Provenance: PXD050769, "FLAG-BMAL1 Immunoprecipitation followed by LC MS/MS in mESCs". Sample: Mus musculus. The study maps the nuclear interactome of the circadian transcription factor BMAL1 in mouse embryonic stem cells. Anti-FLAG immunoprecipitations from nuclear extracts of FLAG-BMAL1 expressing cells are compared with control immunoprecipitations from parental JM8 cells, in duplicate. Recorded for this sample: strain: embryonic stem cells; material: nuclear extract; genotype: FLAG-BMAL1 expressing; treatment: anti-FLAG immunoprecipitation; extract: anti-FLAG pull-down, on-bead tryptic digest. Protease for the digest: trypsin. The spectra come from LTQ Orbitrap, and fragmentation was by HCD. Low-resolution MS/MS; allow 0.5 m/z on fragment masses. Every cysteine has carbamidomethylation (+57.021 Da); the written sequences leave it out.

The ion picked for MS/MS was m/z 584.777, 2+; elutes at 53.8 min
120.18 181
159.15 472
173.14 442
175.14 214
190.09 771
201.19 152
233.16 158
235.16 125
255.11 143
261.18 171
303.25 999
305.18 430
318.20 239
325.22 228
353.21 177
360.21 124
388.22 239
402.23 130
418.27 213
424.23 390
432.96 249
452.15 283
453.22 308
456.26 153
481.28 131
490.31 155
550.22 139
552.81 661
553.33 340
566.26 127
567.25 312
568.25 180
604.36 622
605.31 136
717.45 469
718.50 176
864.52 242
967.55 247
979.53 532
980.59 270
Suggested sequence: [Acetyl]-M[Oxidation]DFLWDKR - 99%
Theoretical neutral mass: 1167.5383 Da | Matched intensity: 59% | Bonds covered: 7 of 7 | Protein: dual-specificity kinase (Clk2, A0ABA7IXA3) | Position in protein: 1-8 | Organism: Mus musculus | Order taken from the database: none
Ion assignments: {"immonium F": 120.18, "immonium W": 159.15, "y1": 175.14, "b1": 190.09, "y2": 303.25, "b2": 305.18, "y3": 418.27, "a3": 424.23, "y6^2+": 432.96, "b3": 452.15, "y7-18^2+": 481.28, "y7^2+": 490.31, "y4": 604.36, "y4 M+1": 605.31, "y5": 717.45, "y5 M+1": 718.50, "y6": 864.52, "y7": 979.53, "y7 M+1": 980.59}